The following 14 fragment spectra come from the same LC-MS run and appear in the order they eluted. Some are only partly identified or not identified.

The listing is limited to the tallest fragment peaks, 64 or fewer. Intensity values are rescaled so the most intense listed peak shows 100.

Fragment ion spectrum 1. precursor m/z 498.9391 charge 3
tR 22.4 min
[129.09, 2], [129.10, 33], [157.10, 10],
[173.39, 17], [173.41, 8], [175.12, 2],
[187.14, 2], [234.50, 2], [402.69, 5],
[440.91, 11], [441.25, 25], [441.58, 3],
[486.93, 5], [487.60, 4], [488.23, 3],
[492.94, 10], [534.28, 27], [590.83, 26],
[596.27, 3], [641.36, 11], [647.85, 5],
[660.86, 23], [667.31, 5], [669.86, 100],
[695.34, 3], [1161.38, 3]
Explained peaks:
m/z 175.12: y1+
m/z 441.25: y8++
m/z 534.28: y10++
m/z 590.83: y11++
m/z 641.36: y12++
m/z 669.86: y13++
m/z 157.10: b2+
m/z 660.86: b14++
m/z 129.10: a2+
m/z 492.94: precursor-H2O+++
Hits:
1. GVGTLADTPRPGTPR | very likely, 90%
Chemical formula: C63H107N21O21 | Mass error: +0.3 ppm | Backbone bonds with an ion: 6 of 14 | Observed mass: 1493.795 Da | Peptide ends: one end was not made by the enzyme

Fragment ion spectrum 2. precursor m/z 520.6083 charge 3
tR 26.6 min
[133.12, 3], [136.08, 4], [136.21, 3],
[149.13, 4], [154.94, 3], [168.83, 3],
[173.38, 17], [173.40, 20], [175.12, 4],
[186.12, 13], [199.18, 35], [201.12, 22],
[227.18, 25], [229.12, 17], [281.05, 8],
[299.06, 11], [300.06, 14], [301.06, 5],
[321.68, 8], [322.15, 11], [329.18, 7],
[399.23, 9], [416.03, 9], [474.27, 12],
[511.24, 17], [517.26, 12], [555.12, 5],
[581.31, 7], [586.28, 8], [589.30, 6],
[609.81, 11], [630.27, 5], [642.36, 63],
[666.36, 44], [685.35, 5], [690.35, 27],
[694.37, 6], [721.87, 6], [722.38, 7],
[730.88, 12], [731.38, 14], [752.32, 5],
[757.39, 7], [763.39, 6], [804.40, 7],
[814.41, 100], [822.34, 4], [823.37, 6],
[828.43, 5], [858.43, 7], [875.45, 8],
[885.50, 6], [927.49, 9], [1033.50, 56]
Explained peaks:
m/z 175.12: y1+
m/z 474.27: y4+
m/z 589.30: y5+
m/z 752.32: y6+
m/z 823.37: y7+
m/z 1033.50: y9+
m/z 517.26: y9++
m/z 581.31: y10++
m/z 609.81: y11++
m/z 666.36: y12++
m/z 730.88: y13++
m/z 229.12: b2+
m/z 399.23: b4+
m/z 721.87: y13-H2O++
m/z 722.38: y13-NH3++
m/z 201.12: a2+
m/z 731.38: y13++ 13C
Hits:
1. VELGKPIAM(diox)DEGLR | very likely, 90%
Chemical formula: C66H114N18O23S | Mass error: +0.4 ppm | Backbone bonds with an ion: 10 of 13 | Observed mass: 1558.803 Da

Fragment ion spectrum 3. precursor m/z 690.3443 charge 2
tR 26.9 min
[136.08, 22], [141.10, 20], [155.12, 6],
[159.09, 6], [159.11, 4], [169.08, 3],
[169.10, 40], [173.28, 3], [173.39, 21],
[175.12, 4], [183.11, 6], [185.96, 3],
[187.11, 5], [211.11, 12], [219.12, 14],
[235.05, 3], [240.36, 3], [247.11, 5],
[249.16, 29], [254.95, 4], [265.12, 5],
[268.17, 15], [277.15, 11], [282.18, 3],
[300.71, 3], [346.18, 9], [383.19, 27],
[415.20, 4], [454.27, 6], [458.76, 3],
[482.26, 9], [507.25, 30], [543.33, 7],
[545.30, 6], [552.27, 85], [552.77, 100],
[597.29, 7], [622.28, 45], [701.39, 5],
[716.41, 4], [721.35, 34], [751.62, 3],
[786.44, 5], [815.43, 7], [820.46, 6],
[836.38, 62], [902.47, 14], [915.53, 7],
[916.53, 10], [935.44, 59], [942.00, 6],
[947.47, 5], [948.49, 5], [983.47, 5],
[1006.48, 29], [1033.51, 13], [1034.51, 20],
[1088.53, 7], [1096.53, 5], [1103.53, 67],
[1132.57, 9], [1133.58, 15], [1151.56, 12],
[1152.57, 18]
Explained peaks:
m/z 175.12: y1+
m/z 507.25: y5+
m/z 622.28: y6+
m/z 721.35: y7+
m/z 836.38: y8+
m/z 935.44: y9+
m/z 1006.48: y10+
m/z 1103.53: y11+
m/z 552.27: y11++
m/z 277.15: b2+
m/z 249.16: a2+
m/z 141.10: internal PA-CO
m/z 169.10: internal PA
m/z 268.17: internal PAV
m/z 383.19: internal PAVD
m/z 482.26: internal PAVDV
m/z 597.29: internal PAVDVN(deam)
m/z 136.08: Y immonium
m/z 552.77: y11++ 13C
Hits:
1. LYPAVDVN(deam)GSSTR | very likely, 90%
Chemical formula: C59H94N16O22 | Mass error: +0.9 ppm | Backbone bonds with an ion: 8 of 12 | Observed mass: 1378.674 Da

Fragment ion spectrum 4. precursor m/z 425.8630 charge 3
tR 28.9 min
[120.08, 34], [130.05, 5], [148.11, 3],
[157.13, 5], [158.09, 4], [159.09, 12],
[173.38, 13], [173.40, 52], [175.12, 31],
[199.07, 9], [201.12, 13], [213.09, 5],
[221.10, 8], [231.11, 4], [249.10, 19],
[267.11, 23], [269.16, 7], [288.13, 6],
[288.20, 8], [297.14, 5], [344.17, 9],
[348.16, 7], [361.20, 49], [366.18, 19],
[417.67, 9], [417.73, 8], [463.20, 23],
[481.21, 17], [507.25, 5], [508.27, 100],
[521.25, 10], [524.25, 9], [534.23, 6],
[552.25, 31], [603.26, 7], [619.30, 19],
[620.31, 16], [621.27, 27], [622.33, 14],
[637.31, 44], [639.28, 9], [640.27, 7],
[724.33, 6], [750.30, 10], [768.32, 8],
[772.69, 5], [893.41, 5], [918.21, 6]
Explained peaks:
m/z 175.12: y1+
m/z 361.20: y2+
m/z 508.27: y3+
m/z 637.31: y4+
m/z 724.33: y5+
m/z 267.11: b2+
m/z 366.18: b3+
m/z 481.21: b4+
m/z 552.25: b5+
m/z 639.28: b6+
m/z 768.32: b7+
m/z 158.09: y1-NH3+
m/z 344.17: y2-NH3+
m/z 619.30: y4-H2O+
m/z 249.10: b2-H2O+
m/z 348.16: b3-H2O+
m/z 463.20: b4-H2O+
m/z 534.23: b5-H2O+
m/z 621.27: b6-H2O+
m/z 750.30: b7-H2O+
m/z 524.25: a5+
m/z 120.08: F immonium
m/z 159.09: W immonium
Hits:
1. EHVDASEFWR | near certain, 99%
Chemical formula: C57H78N16O18 | Mass error: -0.6 ppm | Backbone bonds with an ion: 8 of 9 | Observed mass: 1274.567 Da | Peptide ends: one end was not made by the enzyme

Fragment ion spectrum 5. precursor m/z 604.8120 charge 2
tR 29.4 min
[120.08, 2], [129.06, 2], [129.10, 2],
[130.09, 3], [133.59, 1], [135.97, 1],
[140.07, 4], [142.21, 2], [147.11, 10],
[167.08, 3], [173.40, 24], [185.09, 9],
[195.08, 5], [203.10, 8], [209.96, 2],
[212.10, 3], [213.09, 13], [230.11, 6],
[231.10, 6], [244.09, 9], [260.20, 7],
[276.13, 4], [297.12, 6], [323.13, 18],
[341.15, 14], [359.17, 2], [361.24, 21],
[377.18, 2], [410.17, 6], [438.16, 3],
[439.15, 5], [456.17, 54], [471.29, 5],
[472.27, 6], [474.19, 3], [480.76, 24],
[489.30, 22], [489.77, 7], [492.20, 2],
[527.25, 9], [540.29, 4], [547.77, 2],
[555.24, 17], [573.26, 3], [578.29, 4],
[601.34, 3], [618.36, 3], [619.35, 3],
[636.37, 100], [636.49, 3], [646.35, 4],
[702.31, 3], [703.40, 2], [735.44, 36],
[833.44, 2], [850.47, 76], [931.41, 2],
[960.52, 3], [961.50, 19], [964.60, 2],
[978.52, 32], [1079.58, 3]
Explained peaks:
m/z 147.11: y1+
m/z 260.20: y2+
m/z 361.24: y3+
m/z 489.30: y4+
m/z 636.37: y5+
m/z 735.44: y6+
m/z 850.47: y7+
m/z 978.52: y8+
m/z 489.77: y8++
m/z 1079.58: y9+
m/z 540.29: y9++
m/z 231.10: b2+
m/z 474.19: b4+
m/z 129.10: y1-H2O+
m/z 130.09: y1-NH3+
m/z 471.29: y4-H2O+
m/z 472.27: y4-NH3+
m/z 618.36: y5-H2O+
m/z 619.35: y5-NH3+
m/z 833.44: y7-NH3+
m/z 960.52: y8-H2O+
m/z 961.50: y8-NH3+
m/z 480.76: y8-H2O++
m/z 213.09: b2-H2O+
m/z 341.15: b3-H2O+
m/z 456.17: b4-H2O+
m/z 555.24: b5-H2O+
m/z 702.31: b6-H2O+
m/z 931.41: b8-H2O+
m/z 203.10: a2+
m/z 212.10: internal TQ-H2O
m/z 230.11: internal TQ
m/z 244.09: internal QD
m/z 276.13: internal FQ
m/z 377.18: internal FQT
m/z 120.08: F immonium
Hits:
1. Q(deam)TQDVFQTLK | near certain, 99%
Chemical formula: C53H85N13O19 | Mass error: +0.8 ppm | Backbone bonds with an ion: 9 of 9 | Observed mass: 1207.609 Da

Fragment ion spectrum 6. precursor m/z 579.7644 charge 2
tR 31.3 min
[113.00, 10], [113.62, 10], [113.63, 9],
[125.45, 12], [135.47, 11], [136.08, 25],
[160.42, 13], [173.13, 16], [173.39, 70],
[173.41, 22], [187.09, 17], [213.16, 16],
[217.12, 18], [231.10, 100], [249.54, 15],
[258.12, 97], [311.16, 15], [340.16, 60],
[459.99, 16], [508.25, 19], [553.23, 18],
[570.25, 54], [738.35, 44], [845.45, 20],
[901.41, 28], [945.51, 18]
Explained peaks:
m/z 231.10: y2+
m/z 570.25: y5+
m/z 901.41: y8+
m/z 258.12: b2+
m/z 553.23: y5-NH3+
m/z 340.16: internal PNQ
m/z 508.25: internal PAPNQ
m/z 136.08: Y immonium
Hits:
1. AWYPAPNQPD | very likely, 85%
2. something unlisted | long shot, 15%
Chemical formula: C54H71N13O16 | Mass error: +0.1 ppm | Backbone bonds with an ion: 3 of 9 | Observed mass: 1157.514 Da | Peptide ends: one end was not made by the enzyme

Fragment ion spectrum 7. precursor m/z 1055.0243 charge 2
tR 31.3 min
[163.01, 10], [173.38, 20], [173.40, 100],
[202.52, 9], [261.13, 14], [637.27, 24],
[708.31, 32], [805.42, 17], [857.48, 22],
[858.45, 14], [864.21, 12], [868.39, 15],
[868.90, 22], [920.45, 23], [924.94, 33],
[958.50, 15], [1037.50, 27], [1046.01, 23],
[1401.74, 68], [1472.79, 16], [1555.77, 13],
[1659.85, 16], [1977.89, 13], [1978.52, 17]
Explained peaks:
m/z 805.42: y7+
m/z 920.45: y8+
m/z 1401.74: y13+
m/z 1472.79: y14+
m/z 637.27: b8+
m/z 708.31: b9+
m/z 1046.01: precursor-H2O++
Hits:
1. GHGAGAGEAPATVLN(deam)DIMTVAR | toss-up, 60%
2. something unlisted | toss-up, 40%
Observed mass: 2108.034 Da

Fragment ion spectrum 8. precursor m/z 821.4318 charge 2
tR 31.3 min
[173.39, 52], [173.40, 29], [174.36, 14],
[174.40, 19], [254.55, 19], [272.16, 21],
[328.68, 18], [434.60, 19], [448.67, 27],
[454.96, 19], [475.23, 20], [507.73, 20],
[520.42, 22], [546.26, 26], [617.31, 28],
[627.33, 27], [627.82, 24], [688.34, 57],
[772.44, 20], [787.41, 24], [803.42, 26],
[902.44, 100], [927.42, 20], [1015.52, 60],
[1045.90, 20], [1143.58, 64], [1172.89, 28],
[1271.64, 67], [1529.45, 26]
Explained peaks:
m/z 475.23: y4+
m/z 546.26: y5+
m/z 617.31: y6+
m/z 688.34: y7+
m/z 787.41: y8+
m/z 902.44: y9+
m/z 1015.52: y10+
m/z 1143.58: y11+
m/z 1271.64: y12+
m/z 272.16: b3+
m/z 627.33: y12-H2O++
m/z 627.82: y12-NH3++
Hits:
1. ASIVQQIDVAAAN(deam)GQR | likely, 65%
2. ASIVQQIDVAAANGQ(deam)R | long shot, 30%
The peaks do not settle the modification site.
Observed mass: 1640.849 Da

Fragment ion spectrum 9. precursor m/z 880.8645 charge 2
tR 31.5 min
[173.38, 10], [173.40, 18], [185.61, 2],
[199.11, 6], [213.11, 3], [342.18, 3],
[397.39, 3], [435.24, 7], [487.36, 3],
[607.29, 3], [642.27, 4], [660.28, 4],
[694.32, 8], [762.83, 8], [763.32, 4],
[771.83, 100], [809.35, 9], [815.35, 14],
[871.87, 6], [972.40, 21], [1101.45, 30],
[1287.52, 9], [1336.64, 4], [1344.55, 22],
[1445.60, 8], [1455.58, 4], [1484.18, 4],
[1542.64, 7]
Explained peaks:
m/z 435.24: y3+
m/z 694.32: y6+
m/z 809.35: y7+
m/z 972.40: y8+
m/z 1101.45: y9+
m/z 1287.52: y10+
m/z 1344.55: y11+
m/z 1445.60: y12+
m/z 1542.64: y13+
m/z 771.83: y13++
m/z 815.35: y14++
m/z 660.28: b6+
m/z 762.83: y13-H2O++
m/z 763.32: y13-NH3++
m/z 642.27: b6-H2O+
m/z 871.87: precursor-H2O++
m/z 199.11: internal PT
Hits:
1. MSPTGWEYDSGDYPR | near certain, 99%
Chemical formula: C77H105N19O27S | Mass error: -0.2 ppm | Backbone bonds with an ion: 10 of 14 | Observed mass: 1759.714 Da | Peptide ends: one end was not made by the enzyme

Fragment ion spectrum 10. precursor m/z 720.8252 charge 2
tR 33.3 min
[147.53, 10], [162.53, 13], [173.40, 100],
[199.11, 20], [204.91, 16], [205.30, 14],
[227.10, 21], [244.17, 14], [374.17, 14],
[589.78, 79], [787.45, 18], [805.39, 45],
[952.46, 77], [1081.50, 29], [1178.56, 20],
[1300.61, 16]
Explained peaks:
m/z 244.17: y2+
m/z 805.39: y8+
m/z 952.46: y9+
m/z 1081.50: y10+
m/z 1178.56: y11+
m/z 589.78: y11++
Hits:
1. FDPEFGGFGN(deam)QPK | toss-up, 45%
2. FDPEFGGFGNQ(deam)PK | toss-up, 40%
3. something unlisted | long shot, 15%
The peaks do not settle the modification site.
Observed mass: 1439.636 Da

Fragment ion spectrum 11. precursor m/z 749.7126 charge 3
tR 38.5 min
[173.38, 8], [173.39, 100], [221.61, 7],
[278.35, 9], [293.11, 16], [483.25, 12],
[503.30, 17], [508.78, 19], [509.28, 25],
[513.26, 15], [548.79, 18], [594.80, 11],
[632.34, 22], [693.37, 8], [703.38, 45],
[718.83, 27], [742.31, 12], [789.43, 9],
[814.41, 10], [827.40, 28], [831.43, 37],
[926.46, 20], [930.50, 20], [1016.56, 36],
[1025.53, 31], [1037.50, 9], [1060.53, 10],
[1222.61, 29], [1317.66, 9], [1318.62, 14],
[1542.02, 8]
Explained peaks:
m/z 503.30: y5+
m/z 632.34: y6+
m/z 703.38: y7+
m/z 831.43: y8+
m/z 930.50: y9+
m/z 1222.61: y11+
m/z 483.25: b5+
m/z 827.40: b9+
m/z 926.46: b10+
m/z 1025.53: b11+
m/z 814.41: y8-NH3+
m/z 293.11: internal YE
Hits:
1. PQSGLSAADVVYEVQAEGGITR | very likely, 90%
Chemical formula: C96H155N27O35 | Mass error: -0.9 ppm | Backbone bonds with an ion: 9 of 21 | Observed mass: 2246.116 Da

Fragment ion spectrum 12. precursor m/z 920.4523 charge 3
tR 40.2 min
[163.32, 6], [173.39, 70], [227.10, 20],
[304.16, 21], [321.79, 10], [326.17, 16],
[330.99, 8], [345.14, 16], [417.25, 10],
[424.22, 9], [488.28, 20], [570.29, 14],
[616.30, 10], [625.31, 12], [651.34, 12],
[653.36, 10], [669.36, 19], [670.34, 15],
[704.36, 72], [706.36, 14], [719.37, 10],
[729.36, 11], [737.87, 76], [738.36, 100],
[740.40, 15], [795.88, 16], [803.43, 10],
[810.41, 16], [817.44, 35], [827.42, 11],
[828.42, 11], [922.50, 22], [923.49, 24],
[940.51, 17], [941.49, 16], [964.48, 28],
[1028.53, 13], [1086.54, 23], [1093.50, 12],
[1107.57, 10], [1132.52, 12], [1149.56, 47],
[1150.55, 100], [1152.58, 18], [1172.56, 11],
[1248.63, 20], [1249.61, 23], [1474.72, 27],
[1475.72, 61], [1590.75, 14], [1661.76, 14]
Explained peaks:
m/z 304.16: y2+
m/z 417.25: y3+
m/z 488.28: y4+
m/z 704.36: y6+
m/z 817.44: y7+
m/z 964.48: y8+
m/z 1093.50: y9+
m/z 1150.55: y10+
m/z 1249.61: y11+
m/z 625.31: y11++
m/z 1475.72: y13+
m/z 738.36: y13++
m/z 1590.75: y14+
m/z 795.88: y14++
m/z 1661.76: y15+
m/z 570.29: b5+
m/z 669.36: b6+
m/z 740.40: b7+
m/z 827.42: b8+
m/z 940.51: b9+
m/z 1132.52: y10-H2O+
m/z 616.30: y11-H2O++
m/z 706.36: y13-CH4SO++
m/z 729.36: y13-H2O++
m/z 1086.54: y21-H2O++
m/z 424.22: b4-H2O+
m/z 651.34: b6-H2O+
m/z 810.41: b8-NH3+
m/z 922.50: b9-H2O+
m/z 923.49: b9-NH3+
m/z 1152.58: b12-NH3+
m/z 227.10: internal PE
m/z 326.17: internal PEV
m/z 345.14: internal SAAD
m/z 828.42: b8+ 13C
Hits:
1. EQIAQVASISAADPEVGQ(deam)M(ox)ISEAIER | likely, 70%
2. something unlisted | long shot, 30%
Observed mass: 2758.335 Da

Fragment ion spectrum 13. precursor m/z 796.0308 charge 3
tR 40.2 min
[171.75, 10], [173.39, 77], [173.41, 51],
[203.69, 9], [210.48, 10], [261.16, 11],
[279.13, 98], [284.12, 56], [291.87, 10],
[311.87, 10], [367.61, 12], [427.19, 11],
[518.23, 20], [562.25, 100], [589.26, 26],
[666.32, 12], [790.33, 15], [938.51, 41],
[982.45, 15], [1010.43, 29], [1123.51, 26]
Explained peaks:
m/z 279.13: y2+
m/z 562.25: y5+
m/z 518.23: b5+
m/z 589.26: b6+
m/z 790.33: b9+
m/z 1010.43: b11+
m/z 1123.51: b12+
m/z 284.12: internal PAD
Hits:
1. AIM(ox)DAASGGYGLIDGTDTVPADPY | very likely, 90%
Chemical formula: C103H156N24O39S | Mass error: +1.0 ppm | Backbone bonds with an ion: 7 of 23 | Observed mass: 2385.071 Da | Peptide ends: one end was not made by the enzyme

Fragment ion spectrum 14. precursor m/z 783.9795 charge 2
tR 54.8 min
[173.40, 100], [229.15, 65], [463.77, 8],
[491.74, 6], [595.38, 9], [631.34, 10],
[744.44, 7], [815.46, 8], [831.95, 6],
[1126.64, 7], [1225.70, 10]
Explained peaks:
m/z 229.15: y2+
m/z 595.38: b6+
m/z 1126.64: b11+
m/z 1225.70: b12+
m/z 631.34: internal PYTVAV
Hits:
1. LSPLLAPYTVAVLPL | very likely, 90%
Chemical formula: C77H127N15O19 | Mass error: +0.8 ppm | Backbone bonds with an ion: 4 of 14 | Observed mass: 1565.944 Da | Peptide ends: one end was not made by the enzyme

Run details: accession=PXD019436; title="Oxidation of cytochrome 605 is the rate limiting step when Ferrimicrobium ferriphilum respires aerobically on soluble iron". This sample is of Ferrimicrobium acidiphilum DSM 19497 origin. Recorded for this sample: run type: fraction series; strain: DSM 19497; material: cells; fraction: basic reverse phase fraction 07. Enzymatic digestion was performed using trypsin. Setup: Orbitrap Fusion, HCD.